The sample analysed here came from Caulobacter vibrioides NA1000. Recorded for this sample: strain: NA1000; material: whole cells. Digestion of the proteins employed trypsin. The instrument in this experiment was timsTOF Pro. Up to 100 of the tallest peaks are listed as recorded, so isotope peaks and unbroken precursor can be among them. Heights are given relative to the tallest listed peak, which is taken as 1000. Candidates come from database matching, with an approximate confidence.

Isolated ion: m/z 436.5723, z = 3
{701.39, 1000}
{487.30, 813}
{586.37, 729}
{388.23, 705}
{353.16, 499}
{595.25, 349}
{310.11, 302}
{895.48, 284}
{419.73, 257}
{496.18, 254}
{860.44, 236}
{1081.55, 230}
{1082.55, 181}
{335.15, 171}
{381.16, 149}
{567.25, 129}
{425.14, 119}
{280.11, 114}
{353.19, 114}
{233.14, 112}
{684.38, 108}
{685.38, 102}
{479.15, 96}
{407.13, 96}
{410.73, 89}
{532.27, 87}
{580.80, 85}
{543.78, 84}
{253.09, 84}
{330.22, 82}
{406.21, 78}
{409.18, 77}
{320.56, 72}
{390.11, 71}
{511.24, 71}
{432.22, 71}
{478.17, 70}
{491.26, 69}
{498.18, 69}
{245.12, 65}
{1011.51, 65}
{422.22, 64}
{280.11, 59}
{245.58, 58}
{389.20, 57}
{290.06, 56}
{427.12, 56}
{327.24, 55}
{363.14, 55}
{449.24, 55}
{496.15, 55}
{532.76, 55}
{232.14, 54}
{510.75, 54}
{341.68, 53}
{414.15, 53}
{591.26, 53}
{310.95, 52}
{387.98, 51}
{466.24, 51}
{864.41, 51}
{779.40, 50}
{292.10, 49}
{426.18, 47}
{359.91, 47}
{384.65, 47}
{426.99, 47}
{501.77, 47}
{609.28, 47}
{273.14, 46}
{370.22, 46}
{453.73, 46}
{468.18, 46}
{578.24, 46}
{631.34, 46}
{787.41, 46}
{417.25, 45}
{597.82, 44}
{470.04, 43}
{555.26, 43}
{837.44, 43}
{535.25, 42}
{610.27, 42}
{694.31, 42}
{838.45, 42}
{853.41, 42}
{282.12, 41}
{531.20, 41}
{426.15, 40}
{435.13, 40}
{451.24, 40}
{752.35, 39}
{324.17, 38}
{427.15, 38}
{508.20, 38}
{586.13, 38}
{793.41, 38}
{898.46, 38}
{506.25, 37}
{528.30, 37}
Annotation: 701.39 = y7, 487.30 = y5, 586.37 = y6, 388.23 = y4, 895.48 = y9, 419.73 = y8²⁺, 1081.55 = y11, 1082.55 = y11 13C, 381.16 = int ADGH, 425.14 = int DGHD, 684.38 = y7-NH3, 410.73 = y8-H2O²⁺, 532.27 = y11-H2O²⁺, 532.76 = y11-NH3²⁺, 232.14 = y2, 370.22 = y4-H2O, 597.82 = y12²⁺, 426.15 = int DGHD 13C
Potential peptides:
1) LLADGHDVVGVGR	0.99
Formula: C56H94N18O18 | Explained intensity: 45% | Cleavages seen: 9 of 12 | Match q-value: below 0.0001 | Protein: NADH-ubiquinone oxidoreductase (CCNA_02993, A0A0H3CBZ3) | Residues: 20-32 | Precursor neutral mass: 1306.695 Da